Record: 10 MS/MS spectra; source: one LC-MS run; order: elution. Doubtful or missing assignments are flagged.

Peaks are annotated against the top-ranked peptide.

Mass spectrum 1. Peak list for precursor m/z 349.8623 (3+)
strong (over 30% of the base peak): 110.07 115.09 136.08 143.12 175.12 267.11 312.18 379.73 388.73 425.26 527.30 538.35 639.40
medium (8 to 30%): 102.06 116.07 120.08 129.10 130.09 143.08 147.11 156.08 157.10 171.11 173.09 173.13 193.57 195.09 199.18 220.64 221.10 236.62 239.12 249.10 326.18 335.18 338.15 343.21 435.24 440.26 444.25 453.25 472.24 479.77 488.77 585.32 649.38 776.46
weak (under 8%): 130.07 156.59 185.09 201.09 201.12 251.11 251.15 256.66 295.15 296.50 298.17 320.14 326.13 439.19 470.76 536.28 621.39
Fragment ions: {"175.12": "y1 +R", "312.18": "y2 +H", "156.59": "y2++", "425.26": "y3 +L", "538.35": "y4 +L", "639.40": "y5 +T", "776.46": "y6 +H", "388.73": "y6++", "453.25": "y7++ +E", "488.77": "y8++ +A", "326.18": "y8+++", "143.08": "b2 +AA", "295.15": "y2-NH3", "621.39": "y5-H2O", "379.73": "y6-H2O++", "444.25": "y7-H2O++", "479.77": "y8-H2O++", "115.09": "a2", "173.09": "internal-AE-CO", "201.09": "internal-AE", "221.10": "internal-HT-H2O", "239.12": "internal-HT", "249.10": "internal-EH-H2O", "251.15": "internal-LH", "267.11": "internal-EH", "320.14": "internal-AEH-H2O", "338.15": "internal-AEH", "439.19": "internal-AEHT", "102.06": "E immonium", "110.07": "H immonium"}
Proposed peptide: AAEHTLLHR (prob. 99%)
Modifications: none | Neutral mass: 1046.565 Da | Order not fixed by the main ion series: none

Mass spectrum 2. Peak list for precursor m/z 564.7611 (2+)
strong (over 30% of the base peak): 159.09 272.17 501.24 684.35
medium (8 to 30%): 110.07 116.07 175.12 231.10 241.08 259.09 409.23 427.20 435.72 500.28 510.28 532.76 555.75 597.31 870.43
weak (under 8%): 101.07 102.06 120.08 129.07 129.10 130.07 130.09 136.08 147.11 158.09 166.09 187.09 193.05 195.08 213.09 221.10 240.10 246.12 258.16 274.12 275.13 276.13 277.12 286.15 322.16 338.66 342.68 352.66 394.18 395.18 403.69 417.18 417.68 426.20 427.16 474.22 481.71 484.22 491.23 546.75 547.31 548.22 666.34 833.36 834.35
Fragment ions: {"175.12": "y1 +R", "272.17": "y2 +P", "409.23": "y3 +H", "510.28": "y4 +T", "597.31": "y5 +S", "684.35": "y6 +S", "342.68": "y6++", "870.43": "y7 +W", "435.72": "y7++", "259.09": "b2 +Q[+0.9840]E", "158.09": "y1-NH3", "666.34": "y6-H2O", "427.20": "y7-NH3++", "491.23": "y8-H2O++", "241.08": "b2-H2O", "427.16": "b3-H2O", "102.06": "a1", "231.10": "a2", "417.18": "a3", "555.75": "precursor-H2O++", "246.12": "internal-WS-CO", "274.12": "internal-WS", "110.07": "H immonium", "159.09": "W immonium"}
Proposed peptide: Q[+0.9840]EWSSTHPR (prob. 98%)
Modifications: deamidation on Q1 | Neutral mass: 1127.508 Da | Order not fixed by the main ion series: Q1-E2

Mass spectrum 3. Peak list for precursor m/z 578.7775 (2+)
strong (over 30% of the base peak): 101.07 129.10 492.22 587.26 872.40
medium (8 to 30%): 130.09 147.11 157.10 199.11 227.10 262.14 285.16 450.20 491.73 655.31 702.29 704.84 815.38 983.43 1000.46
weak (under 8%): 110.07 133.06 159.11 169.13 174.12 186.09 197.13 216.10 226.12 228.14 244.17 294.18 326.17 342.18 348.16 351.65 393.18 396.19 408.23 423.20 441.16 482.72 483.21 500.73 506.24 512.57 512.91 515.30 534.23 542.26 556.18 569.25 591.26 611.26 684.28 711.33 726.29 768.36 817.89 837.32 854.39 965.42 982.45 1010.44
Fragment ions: {"147.11": "y1 +K", "262.14": "y2 +D", "393.18": "y3 +M", "450.20": "y4 +G", "587.26": "y5 +H", "702.29": "y6 +N[+0.9840]", "351.65": "y6++", "815.38": "y7 +L", "872.40": "y8 +G", "1000.46": "y9 +Q", "500.73": "y9++", "157.10": "b2 +GV", "285.16": "b3 +Q", "342.18": "b4 +G", "1010.44": "b10", "130.09": "y1-NH3", "569.25": "y5-H2O", "684.28": "y6-H2O", "854.39": "y8-H2O", "982.45": "y9-H2O", "983.43": "y9-NH3", "491.73": "y9-H2O++", "492.22": "y9-NH3++", "129.10": "a2", "186.09": "internal-QG", "228.14": "internal-VQ", "423.20": "internal-GLN[+0.9840]H", "441.16": "internal-N[+0.9840]HGM", "101.07": "Q immonium", "110.07": "H immonium"}
Proposed peptide: GVQGLN[+0.9840]HGMDK (prob. 99%)
Modifications: deamidation on N6 | Neutral mass: 1155.540 Da | Order not fixed by the main ion series: G1-V2

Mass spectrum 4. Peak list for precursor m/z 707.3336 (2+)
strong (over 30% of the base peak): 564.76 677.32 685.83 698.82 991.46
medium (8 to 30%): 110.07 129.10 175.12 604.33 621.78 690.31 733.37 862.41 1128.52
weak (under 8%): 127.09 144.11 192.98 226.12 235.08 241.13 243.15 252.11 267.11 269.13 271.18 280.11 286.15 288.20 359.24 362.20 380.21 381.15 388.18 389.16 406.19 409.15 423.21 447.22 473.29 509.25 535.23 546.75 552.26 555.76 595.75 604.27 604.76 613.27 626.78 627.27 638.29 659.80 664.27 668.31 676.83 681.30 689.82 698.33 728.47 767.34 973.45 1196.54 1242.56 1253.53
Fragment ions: {"175.12": "y1 +R", "288.20": "y2 +L", "359.24": "y3 +A", "473.29": "y4 +N", "604.33": "y5 +M", "733.37": "y6 +E", "862.41": "y7 +E", "991.46": "y8 +E", "1128.52": "y9 +H", "564.76": "y9++", "1242.56": "y10 +N", "621.78": "y10++", "286.15": "b2 +[+43.0058]-KN", "423.21": "b3 +H", "552.26": "b4 +E", "681.30": "b5 +E", "271.18": "y2-NH3", "973.45": "y8-H2O", "555.76": "y9-H2O++", "613.27": "y10-NH3++", "269.13": "b2-NH3", "406.19": "b3-NH3", "535.23": "b4-NH3", "664.27": "b5-NH3", "144.11": "a1", "698.33": "precursor-H2O++", "698.82": "precursor-NH3++", "252.11": "internal-NH", "267.11": "internal-HE", "381.15": "internal-NHE", "110.07": "H immonium"}
Proposed peptide: [+43.0058]-KNHEEEMNALR (prob. 99%)
Modifications: carbamylation on the N-terminus | Neutral mass: 1412.653 Da | Order not fixed by the main ion series: none

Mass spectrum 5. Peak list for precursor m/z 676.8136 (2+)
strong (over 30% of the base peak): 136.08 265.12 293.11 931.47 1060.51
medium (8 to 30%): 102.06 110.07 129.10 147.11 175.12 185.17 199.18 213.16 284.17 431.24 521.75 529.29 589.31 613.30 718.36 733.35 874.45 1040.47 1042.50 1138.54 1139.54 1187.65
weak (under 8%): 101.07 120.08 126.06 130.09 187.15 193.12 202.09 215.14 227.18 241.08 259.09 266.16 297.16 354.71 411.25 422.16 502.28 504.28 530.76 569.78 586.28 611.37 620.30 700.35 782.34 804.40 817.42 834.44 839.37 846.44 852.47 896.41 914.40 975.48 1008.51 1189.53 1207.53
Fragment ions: {"147.11": "y1 +K", "284.17": "y2 +H", "431.24": "y3 +F", "502.28": "y4 +A", "589.31": "y5 +S", "718.36": "y6 +E", "817.42": "y7 +V", "874.45": "y8 +G", "931.47": "y9 +G", "1060.51": "y10 +E", "530.76": "y10++", "293.11": "b2 +YQ[+0.9840]", "422.16": "b3 +E", "129.10": "y1-H2O", "130.09": "y1-NH3", "266.16": "y2-H2O", "700.35": "y6-H2O", "1042.50": "y10-H2O", "521.75": "y10-H2O++", "586.28": "y11-H2O++", "265.12": "a2", "241.08": "internal-Q[+0.9840]E-H2O", "259.09": "internal-Q[+0.9840]E", "102.06": "E immonium", "110.07": "H immonium", "120.08": "F immonium", "136.08": "Y immonium"}
Proposed peptide: YQ[+0.9840]EGGVESAFHK (prob. 99%)
Modifications: deamidation on Q2 | Neutral mass: 1351.613 Da | Order not fixed by the main ion series: Y1-Q2

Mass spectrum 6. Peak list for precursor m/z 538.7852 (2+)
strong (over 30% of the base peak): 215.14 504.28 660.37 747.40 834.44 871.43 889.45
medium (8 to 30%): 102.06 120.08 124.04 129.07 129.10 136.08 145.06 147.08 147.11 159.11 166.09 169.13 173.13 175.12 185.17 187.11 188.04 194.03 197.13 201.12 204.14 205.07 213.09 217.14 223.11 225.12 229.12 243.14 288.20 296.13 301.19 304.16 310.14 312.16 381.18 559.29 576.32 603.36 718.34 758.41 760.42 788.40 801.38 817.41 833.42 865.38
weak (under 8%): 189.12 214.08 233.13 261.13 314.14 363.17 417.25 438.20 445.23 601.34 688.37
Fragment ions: {"175.12": "y1 +R", "288.20": "y2 +I", "417.25": "y3 +E", "504.28": "y4 +S", "660.37": "y6 +GV", "747.40": "y7 +S", "834.44": "y8 +S", "243.14": "b2 +Q[+0.9840]L", "817.41": "y8-NH3", "225.12": "b2-H2O", "312.16": "b3-H2O", "102.06": "a1", "215.14": "a2"}
Proposed peptide: Q[+0.9840]LSSGVSEIR (prob. 99%)
Modifications: deamidation on Q1 | Neutral mass: 1075.556 Da | Order not fixed by the main ion series: Q1-L2, G5-V6

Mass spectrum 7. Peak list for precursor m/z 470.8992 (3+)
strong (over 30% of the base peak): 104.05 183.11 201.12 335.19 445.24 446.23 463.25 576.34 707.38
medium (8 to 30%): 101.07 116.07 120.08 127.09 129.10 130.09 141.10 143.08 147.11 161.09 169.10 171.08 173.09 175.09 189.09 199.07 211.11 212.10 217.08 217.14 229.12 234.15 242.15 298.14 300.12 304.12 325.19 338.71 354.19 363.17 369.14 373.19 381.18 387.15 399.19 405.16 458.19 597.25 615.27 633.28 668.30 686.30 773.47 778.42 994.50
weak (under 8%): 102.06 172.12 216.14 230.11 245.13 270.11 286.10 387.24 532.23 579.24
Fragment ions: {"147.11": "y1 +K", "234.15": "y2 +S", "335.19": "y3 +T", "463.25": "y4 +Q", "576.34": "y5 +I", "707.38": "y6 +M", "354.19": "y6++", "778.42": "y7 +A", "994.50": "y9 +N[+0.9840]T", "229.12": "b2 +EV", "532.23": "b5 +STN[+0.9840]", "633.28": "b6 +T", "129.10": "y1-H2O", "130.09": "y1-NH3", "216.14": "y2-H2O", "445.24": "y4-H2O", "446.23": "y4-NH3", "211.11": "b2-H2O", "298.14": "b3-H2O", "399.19": "b4-H2O", "615.27": "b6-H2O", "686.30": "b7-H2O", "102.06": "a1", "201.12": "a2", "161.09": "internal-ST-CO", "171.08": "internal-ST-H2O", "173.09": "internal-TA", "189.09": "internal-ST", "199.07": "internal-TN[+0.9840]-H2O", "212.10": "internal-QT-H2O", "217.08": "internal-TN[+0.9840]", "217.14": "internal-MI-CO", "230.11": "internal-QT", "242.15": "internal-IQ", "245.13": "internal-MI", "286.10": "internal-STN[+0.9840]-H2O", "304.12": "internal-STN[+0.9840]", "373.19": "internal-MIQ", "405.16": "internal-STN[+0.9840]T", "101.07": "Q immonium", "104.05": "M immonium"}
Proposed peptide: EVSTN[+0.9840]TAMIQTSK (prob. 99%)
Modifications: deamidation on N5 | Neutral mass: 1409.676 Da | Order not fixed by the main ion series: E1-V2, S3-T4

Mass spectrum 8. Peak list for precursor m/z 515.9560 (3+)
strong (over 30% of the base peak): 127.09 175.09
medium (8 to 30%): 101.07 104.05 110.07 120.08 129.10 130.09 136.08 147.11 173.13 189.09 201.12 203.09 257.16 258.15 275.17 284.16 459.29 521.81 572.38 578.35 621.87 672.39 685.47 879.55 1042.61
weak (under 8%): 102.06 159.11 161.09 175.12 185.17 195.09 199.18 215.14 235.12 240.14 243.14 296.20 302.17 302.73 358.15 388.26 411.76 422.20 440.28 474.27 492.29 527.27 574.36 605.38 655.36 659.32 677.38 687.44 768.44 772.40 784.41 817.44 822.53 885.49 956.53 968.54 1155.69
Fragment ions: {"147.11": "y1 +K", "275.17": "y2 +Q", "388.26": "y3 +L", "459.29": "y4 +A", "572.38": "y5 +L", "685.47": "y6 +L", "822.53": "y7 +H", "411.76": "y7++", "879.55": "y8 +G", "440.28": "y8++", "1042.61": "y9 +Y", "521.81": "y9++", "1155.69": "y10 +L", "578.35": "y10++", "621.87": "y11++ +S", "672.39": "y12++ +T", "203.09": "b2 +AM", "129.10": "y1-H2O", "130.09": "y1-NH3", "257.16": "y2-H2O", "258.15": "y2-NH3", "422.20": "b8-H2O++", "175.09": "a2", "161.09": "internal-TS-CO", "173.13": "internal-SL-CO", "189.09": "internal-TS", "195.09": "internal-GH", "201.12": "internal-SL", "284.16": "internal-TSL-H2O", "302.17": "internal-TSL", "358.15": "internal-YGH", "101.07": "Q immonium", "104.05": "M immonium", "110.07": "H immonium", "136.08": "Y immonium"}
Proposed peptide: AMTSLYGHLLALQK (prob. 99%)
Modifications: none | Neutral mass: 1544.846 Da | Order not fixed by the main ion series: A1-M2

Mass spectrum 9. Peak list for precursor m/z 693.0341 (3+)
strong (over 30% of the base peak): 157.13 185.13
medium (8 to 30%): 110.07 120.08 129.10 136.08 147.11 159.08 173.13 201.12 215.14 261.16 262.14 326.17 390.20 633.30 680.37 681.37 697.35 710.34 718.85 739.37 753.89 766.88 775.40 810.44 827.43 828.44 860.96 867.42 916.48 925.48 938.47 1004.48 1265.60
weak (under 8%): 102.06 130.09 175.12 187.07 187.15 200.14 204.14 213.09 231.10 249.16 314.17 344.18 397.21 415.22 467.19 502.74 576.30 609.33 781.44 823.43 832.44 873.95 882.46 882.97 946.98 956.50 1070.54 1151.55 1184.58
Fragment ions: {"147.11": "y1 +K", "204.14": "y2 +G", "261.16": "y3 +G", "390.20": "y4 +E", "576.30": "y6 +SV", "739.37": "y7 +Y", "867.42": "y8 +Q", "1004.48": "y9 +H", "502.74": "y9++", "1151.55": "y10 +F", "1265.60": "y11 +N", "633.30": "y11++", "718.85": "y12++ +K[+43.0058]", "775.40": "y13++ +I", "882.46": "y15++ +TL", "946.98": "y16++ +E", "185.13": "b2 +AI", "314.17": "b3 +E", "415.22": "b4 +T", "129.10": "y1-H2O", "130.09": "y1-NH3", "710.34": "y12-NH3++", "766.88": "y13-NH3++", "823.43": "y14-NH3++", "873.95": "y15-NH3++", "938.47": "y16-NH3++", "397.21": "b4-H2O", "157.13": "a2", "159.08": "internal-EG-CO", "187.07": "internal-EG", "187.15": "internal-TL-CO", "213.09": "internal-ET-H2O", "215.14": "internal-TL", "231.10": "internal-ET", "326.17": "internal-IET-H2O", "344.18": "internal-IET", "102.06": "E immonium", "110.07": "H immonium", "120.08": "F immonium", "136.08": "Y immonium", "882.97": "y15++ iso1"}
Proposed peptide: AIETLIK[+43.0058]NFHQYSVEGGK (prob. 90%); [+43.0058]-AIETLIKNFHQYSVEGGK (prob. 10%)
The doubt is over which residue is modified.
Modifications: carbamylation on K7 | Neutral mass: 2076.080 Da | Order not fixed by the main ion series: A1-I2, S13-V14

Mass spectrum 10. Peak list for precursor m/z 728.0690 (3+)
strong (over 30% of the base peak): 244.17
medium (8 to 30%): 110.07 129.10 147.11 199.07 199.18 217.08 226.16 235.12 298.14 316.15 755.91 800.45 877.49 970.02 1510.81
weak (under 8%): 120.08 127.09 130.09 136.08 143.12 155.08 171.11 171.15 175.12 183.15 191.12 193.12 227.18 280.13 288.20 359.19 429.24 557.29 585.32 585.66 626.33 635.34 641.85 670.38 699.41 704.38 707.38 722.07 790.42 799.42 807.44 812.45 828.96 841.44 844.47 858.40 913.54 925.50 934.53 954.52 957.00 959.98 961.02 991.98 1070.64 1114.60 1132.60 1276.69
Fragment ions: {"147.11": "y1 +K", "244.17": "y2 +P", "359.19": "y3 +D", "699.41": "y7", "800.45": "y8 +T", "913.54": "y9 +L", "828.96": "y15++", "877.49": "y16++ +P", "217.08": "b2 +ES", "316.15": "b3 +V", "429.24": "b4 +L", "1132.60": "b10", "635.34": "b11++ +H", "799.42": "b15++", "970.02": "b18++ +LID", "129.10": "y1-H2O", "130.09": "y1-NH3", "226.16": "y2-H2O", "199.07": "b2-H2O", "298.14": "b3-H2O", "1114.60": "b10-H2O", "626.33": "b11-H2O++", "790.42": "b15-H2O++", "961.02": "b18-H2O++", "722.07": "precursor-H2O+++", "143.12": "internal-GL-CO", "171.11": "internal-GL", "199.18": "internal-LI-CO", "227.18": "internal-LI", "235.12": "internal-PH", "704.38": "internal-PHLQ[+0.9840]VQ", "110.07": "H immonium"}
Proposed peptide: ESVLPHLQ[+0.9840]VQHLTGGLIDPK (prob. 50%); ESVLPHLQVQ[+0.9840]HLTGGLIDPK (prob. 50%)
The doubt is over which residue is modified.
Neutral mass: 2181.185 Da

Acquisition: The origin of the sample is Homo sapiens. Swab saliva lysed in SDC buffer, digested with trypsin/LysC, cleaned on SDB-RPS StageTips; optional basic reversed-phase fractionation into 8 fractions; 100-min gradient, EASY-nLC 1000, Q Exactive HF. Experimental condition: material: saliva; clinical group: healthy; fraction: 8. Protease for the digest: trypsin. Ion dissociation was performed by HCD.